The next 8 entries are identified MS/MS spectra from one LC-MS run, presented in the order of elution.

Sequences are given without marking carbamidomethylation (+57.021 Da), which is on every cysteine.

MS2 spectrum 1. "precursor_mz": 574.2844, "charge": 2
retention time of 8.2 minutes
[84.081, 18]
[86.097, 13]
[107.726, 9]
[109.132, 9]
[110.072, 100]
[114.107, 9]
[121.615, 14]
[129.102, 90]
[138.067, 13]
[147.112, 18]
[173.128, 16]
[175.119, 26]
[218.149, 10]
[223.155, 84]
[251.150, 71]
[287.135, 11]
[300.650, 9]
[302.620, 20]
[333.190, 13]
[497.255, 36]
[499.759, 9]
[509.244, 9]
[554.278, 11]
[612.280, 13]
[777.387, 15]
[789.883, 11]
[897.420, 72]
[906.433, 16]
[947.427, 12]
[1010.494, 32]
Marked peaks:
86.097 immonium L/I
110.072 immonium H
175.119 y(1)
223.155 a(2)
251.150 b(2)
497.255 y(4)
612.280 y(5)
897.420 y(8)
1010.494 y(9)
Best hit: HLGLDDHANR (confidence 99%)
Taxon: Aspergillus brasiliensis

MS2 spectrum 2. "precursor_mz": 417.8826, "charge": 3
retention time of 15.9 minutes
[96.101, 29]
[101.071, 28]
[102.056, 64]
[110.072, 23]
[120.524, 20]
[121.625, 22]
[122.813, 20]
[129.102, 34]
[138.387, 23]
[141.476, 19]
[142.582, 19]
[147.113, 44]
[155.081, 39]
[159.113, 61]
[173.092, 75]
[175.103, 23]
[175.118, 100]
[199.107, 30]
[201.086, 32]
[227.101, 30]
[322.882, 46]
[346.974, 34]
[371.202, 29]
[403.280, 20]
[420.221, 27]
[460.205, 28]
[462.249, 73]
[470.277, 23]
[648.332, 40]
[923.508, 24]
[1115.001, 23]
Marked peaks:
102.056 immonium E
110.072 immonium H
129.102 y(1)-H2O
147.113 y(1)
173.092 a(2)
201.086 b(2)
371.202 y(3)
462.249 y(8)(2+)
470.277 y(4)
923.508 y(8)
Best hit: AEGAPENLVSHK (confidence 90%)
Taxon: Aspergillus brasiliensis

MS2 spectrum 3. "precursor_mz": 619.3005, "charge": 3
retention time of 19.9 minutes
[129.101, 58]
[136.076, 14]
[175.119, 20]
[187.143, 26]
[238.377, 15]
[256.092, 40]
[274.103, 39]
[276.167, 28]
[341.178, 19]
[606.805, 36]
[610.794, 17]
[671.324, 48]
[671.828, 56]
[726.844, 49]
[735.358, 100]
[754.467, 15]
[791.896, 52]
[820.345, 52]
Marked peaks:
175.119 y(1)
256.092 b(3)-H2O
274.103 b(3)
606.805 y(10)(2+)
671.324 y(11)(2+)
671.828 y(11)(2+) isotope
726.844 y(12)-NH3(2+)
735.358 y(12)(2+)
791.896 y(13)(2+)
Best hit: DGTIQEATTHRDDLQR (confidence 90%)
Taxon: Aspergillus brasiliensis

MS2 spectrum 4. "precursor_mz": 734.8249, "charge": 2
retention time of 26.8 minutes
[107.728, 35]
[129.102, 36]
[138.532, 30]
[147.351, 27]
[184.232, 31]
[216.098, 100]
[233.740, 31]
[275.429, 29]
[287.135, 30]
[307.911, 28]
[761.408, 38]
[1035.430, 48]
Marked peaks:
129.102 y(1)-H2O
216.098 b(2)
287.135 b(3)
1035.430 y(9)
Best hit: SQAFEEDDEVTAK (confidence 90%)
Taxon: Aspergillus brasiliensis

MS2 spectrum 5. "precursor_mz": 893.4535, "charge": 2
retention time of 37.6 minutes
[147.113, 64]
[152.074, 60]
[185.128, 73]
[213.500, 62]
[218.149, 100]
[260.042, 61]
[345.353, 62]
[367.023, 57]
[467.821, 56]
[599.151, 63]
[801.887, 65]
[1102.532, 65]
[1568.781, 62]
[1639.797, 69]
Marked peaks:
147.113 y(1)
185.128 b(2)
218.149 y(2)
1102.532 y(10)
1568.781 b(14)
1639.797 b(15)
Best hit: ALEQEIEEREAQAAAK (confidence 90%)
Taxon: Aspergillus brasiliensis

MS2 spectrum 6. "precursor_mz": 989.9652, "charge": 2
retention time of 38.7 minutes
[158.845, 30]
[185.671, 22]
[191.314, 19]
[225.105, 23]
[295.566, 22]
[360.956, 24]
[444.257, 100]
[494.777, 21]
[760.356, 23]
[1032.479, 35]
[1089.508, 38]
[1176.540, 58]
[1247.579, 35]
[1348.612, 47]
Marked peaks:
444.257 y(4)
1032.479 y(10)
1089.508 y(11)
1176.540 y(12)
1247.579 y(13)
1348.612 y(14)
Best hit: VDLSSETASGGSVETDPTAR (confidence 90%)
Taxon: Aspergillus brasiliensis

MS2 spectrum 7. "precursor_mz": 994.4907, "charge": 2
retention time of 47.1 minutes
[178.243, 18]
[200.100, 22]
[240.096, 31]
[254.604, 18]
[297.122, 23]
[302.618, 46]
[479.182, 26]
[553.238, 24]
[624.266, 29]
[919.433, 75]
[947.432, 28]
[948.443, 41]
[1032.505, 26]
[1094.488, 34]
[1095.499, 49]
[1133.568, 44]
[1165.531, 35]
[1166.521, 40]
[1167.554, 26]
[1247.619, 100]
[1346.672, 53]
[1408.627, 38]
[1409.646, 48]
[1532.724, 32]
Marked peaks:
200.100 internal QA
240.096 b(2)-H2O
553.238 b(5)-H2O
624.266 b(6)-H2O
919.433 y(8)
1032.505 y(9)
1133.568 y(10)
1247.619 y(11)
1346.672 y(12)
Best hit: EQAQNAVNTLSNQNLMGR (confidence 90%)
Taxon: Aspergillus brasiliensis

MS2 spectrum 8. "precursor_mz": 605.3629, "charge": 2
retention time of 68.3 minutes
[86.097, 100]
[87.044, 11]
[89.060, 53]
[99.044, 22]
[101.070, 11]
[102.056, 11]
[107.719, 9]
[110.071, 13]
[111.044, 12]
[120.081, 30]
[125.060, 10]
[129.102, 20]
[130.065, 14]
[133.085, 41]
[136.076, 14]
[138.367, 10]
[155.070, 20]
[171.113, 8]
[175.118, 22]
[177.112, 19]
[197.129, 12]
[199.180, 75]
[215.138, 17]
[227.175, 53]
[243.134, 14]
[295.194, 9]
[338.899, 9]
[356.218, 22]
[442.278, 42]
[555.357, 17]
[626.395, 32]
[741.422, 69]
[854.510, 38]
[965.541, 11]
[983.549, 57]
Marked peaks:
86.097 immonium L/I
102.056 immonium E
171.113 internal AV
175.118 y(1)
199.180 a(2)
215.138 internal LE-CO
227.175 b(2)
243.134 internal LE
356.218 b(3)
442.278 y(4)
555.357 y(5)
626.395 y(6)
741.422 y(7)
854.510 y(8)
965.541 y(9)-H2O
983.549 y(9)
Best hit: LLEIDALPAVR (confidence 99%)
Taxon: Aspergillus brasiliensis

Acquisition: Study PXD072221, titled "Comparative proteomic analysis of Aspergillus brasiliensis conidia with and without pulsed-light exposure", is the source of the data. Organism of origin: Aspergillus brasiliensis CBS 101740. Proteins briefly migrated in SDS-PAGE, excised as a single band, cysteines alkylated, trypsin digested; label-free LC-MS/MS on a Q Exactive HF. Sample conditions: strain: CBS 101740; material: conidia; treatment: pulsed light; dose: 1.24 J/cm2. Enzyme used for proteolysis: trypsin. For these measurements the instrument was Q Exactive HF.